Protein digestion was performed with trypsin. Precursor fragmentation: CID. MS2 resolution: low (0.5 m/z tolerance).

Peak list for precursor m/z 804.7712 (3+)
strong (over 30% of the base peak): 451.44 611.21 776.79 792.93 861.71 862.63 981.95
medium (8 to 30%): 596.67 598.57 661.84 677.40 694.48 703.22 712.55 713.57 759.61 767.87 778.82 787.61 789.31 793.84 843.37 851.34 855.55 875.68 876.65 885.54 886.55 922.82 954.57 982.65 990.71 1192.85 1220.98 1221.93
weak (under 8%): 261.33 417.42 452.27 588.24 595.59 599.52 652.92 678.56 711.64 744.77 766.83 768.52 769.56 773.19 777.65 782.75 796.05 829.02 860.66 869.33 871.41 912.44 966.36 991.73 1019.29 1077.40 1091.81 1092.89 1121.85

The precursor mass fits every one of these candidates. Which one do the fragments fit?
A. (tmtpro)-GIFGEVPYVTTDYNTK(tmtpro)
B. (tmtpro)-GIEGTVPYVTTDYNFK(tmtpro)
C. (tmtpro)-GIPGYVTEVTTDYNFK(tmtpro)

It is B, (tmtpro)-GIEGTVPYVTTDYNFK(tmtpro).

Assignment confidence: 0.99
Fragment ions:
mz,ion
981.95,b15(2+)
861.71,b6
776.79,y10(2+)
451.44,y1
611.21,b9(2+)
862.63,b6 M+1
598.57,y2
712.55,y3
875.68,y4
703.22,b11-18(2+)
990.71,y5
1192.85,y7
661.84,b10(2+)
1220.98,b9
851.34,b13(2+)
694.48,y3-18
1221.93,b9 M+1
713.57,y3 M+1
1091.81,y6
452.27,y1 M+1
1121.85,b8
991.73,y5 M+1
599.52,y2 M+1
1092.89,y6 M+1
769.56,b12(2+)